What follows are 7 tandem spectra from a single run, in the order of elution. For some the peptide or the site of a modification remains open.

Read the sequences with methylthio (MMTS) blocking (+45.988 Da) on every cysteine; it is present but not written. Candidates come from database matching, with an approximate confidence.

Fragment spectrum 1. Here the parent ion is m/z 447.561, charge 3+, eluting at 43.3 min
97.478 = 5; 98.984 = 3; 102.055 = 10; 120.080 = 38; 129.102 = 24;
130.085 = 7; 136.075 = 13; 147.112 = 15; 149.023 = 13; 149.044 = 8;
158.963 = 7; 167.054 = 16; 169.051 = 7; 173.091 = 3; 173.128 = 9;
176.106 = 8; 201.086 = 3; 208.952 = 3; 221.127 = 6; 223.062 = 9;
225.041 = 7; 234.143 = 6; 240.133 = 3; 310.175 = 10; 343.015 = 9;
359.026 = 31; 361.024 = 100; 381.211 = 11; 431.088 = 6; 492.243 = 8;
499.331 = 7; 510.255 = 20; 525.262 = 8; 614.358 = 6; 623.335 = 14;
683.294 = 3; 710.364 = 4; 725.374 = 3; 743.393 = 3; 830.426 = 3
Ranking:
1. EKATNSSLEAYK, probability 99%
Protein: Protein BMH2 (BMH2, P34730); Residues: 144-155; Species: Saccharomyces cerevisiae
Annotated peaks: y1-18 at 129.102 | y4 at 510.255 | y1 at 147.112 | y5 at 623.335 | immonium Y at 136.075 | y3 at 381.211 | a1 at 102.055 | y2 at 310.175 | y4-18 at 492.243 | y1-17 at 130.085 | y6 at 710.364 | b2-18 at 240.133

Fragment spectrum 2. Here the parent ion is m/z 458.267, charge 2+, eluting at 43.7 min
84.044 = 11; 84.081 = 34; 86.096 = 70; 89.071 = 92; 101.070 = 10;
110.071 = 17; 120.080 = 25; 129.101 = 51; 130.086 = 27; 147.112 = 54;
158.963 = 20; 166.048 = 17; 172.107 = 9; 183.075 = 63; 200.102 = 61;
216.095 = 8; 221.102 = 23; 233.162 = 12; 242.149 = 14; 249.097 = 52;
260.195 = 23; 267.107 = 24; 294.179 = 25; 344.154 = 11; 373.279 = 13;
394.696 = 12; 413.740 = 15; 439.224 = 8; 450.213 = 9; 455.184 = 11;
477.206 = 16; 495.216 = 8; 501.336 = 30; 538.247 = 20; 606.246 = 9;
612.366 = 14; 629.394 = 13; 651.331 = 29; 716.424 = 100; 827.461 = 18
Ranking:
1. AQSQGALLK, probability 99%
Protein: ATP-dependent 6-phosphofructokinase subunit alpha (PFK1, P16861); Residues: 90-98; Species: Saccharomyces cerevisiae
Annotated peaks: y7 at 716.424 | immonium L/I at 86.096 | b2-17 at 183.075 | b2 at 200.102 | y1 at 147.112 | y1-18 at 129.101 | immonium K-17 at 84.081 | y5 at 501.336 | y1-17 at 130.086 | y2 at 260.195 | y8-17 at 827.461 | y8-18^2 at 413.740 | y6-17 at 612.366 | internal GAL at 242.149 | y3 at 373.279 | y6 at 629.394 | b5-17 at 455.184 | internal QSQ at 344.154 | immonium Q-17 at 84.044 | immonium Q at 101.070 | a2 at 172.107 | internal QS at 216.095

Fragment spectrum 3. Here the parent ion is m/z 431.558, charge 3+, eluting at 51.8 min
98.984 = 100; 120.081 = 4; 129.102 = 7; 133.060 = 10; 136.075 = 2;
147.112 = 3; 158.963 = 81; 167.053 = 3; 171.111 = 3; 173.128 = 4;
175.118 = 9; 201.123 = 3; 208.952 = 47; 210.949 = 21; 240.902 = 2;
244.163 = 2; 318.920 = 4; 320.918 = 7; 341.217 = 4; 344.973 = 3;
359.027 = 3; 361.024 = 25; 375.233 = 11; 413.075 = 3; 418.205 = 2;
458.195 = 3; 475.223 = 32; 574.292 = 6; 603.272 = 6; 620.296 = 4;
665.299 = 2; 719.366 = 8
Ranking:
1. KFTENVVGGGER, probability 90%
Protein: Serine/arginine (SR)-type shuttling mRNA binding protein HRB1 (HRB1, P38922); Residues: 363-374; Species: Saccharomyces cerevisiae
Annotated peaks: y5 at 475.223 | y1 at 175.118 | b6 at 719.366 | b5-17 at 603.272 | y6 at 574.292 | b5 at 620.296 | immonium F at 120.081 | y5-17 at 458.195 | y4 at 418.205

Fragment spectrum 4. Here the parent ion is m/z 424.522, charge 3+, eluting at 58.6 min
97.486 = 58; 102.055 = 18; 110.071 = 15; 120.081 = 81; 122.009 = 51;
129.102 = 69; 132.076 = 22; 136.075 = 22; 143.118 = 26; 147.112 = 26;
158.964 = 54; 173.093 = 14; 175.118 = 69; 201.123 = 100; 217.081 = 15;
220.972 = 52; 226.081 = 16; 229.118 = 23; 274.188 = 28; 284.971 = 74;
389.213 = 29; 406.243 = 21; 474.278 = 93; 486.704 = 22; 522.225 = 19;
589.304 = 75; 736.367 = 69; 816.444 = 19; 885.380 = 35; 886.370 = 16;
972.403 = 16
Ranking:
1. VEASCFDGNKR, probability 99%
Protein: Eukaryotic translation initiation factor 1A (TIF11, P38912); Residues: 47-57; Species: Saccharomyces cerevisiae
Annotated peaks: a2 at 201.123 | y4 at 474.278 | immonium F at 120.081 | y5 at 589.304 | y6 at 736.367 | y1 at 175.118 | y7 at 885.380 | b2 at 229.118 | y8^2 at 486.704 | y9^2 at 522.225 | immonium E at 102.055 | y8 at 972.403

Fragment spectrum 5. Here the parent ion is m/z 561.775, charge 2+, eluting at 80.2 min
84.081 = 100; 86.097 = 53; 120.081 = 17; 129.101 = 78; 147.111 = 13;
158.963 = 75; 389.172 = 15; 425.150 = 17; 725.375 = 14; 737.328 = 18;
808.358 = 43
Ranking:
1. KWAAAAVCEK, probability 90%
Protein: Large ribosomal subunit protein eL14A (RPL14A, P36105); Residues: 84-93; Species: Saccharomyces cerevisiae
Annotated peaks: immonium K-17 at 84.081 | y1-18 at 129.101 | y8 at 808.358 | y7 at 737.328 | y3 at 425.150 | y1 at 147.111

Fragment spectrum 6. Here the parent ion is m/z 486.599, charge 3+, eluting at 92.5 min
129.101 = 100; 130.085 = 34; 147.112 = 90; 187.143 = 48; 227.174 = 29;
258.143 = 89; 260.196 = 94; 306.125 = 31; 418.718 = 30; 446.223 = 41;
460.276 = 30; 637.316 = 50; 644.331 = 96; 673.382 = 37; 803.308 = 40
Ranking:
1. KTESPLENVAELK, probability 90%
Protein: RNA polymerase II degradation factor 1 (DEF1, P35732); Residues: 257-269; Species: Saccharomyces cerevisiae
Annotated peaks: y1-18 at 129.101 | y2 at 260.196 | y1 at 147.112 | b4 at 446.223 | y6 at 673.382 | y1-17 at 130.085 | y4 at 460.276

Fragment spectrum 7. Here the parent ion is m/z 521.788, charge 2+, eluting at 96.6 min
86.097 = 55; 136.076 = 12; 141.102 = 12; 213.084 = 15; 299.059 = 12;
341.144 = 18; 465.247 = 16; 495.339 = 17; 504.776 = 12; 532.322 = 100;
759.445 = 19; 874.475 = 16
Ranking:
1. APDQVPLFR, probability 80%
Annotated peaks: y4 at 532.322 | immonium L/I at 86.097 | y6 at 759.445 | internal PDQ at 341.144 | y7 at 874.475 | a2 at 141.102

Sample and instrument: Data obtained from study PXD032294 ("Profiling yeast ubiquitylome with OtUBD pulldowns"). The sample originates from Saccharomyces cerevisiae. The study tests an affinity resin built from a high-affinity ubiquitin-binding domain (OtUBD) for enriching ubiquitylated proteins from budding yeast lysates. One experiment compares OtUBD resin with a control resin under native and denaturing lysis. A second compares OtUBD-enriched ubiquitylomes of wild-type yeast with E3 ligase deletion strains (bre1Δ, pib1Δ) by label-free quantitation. Recorded for this sample: material: whole cell lysate, affinity pulldown eluate; medium: YPD; time: mid-exponential phase. The peptides result from digestion with trypsin. Instrument | Q Exactive.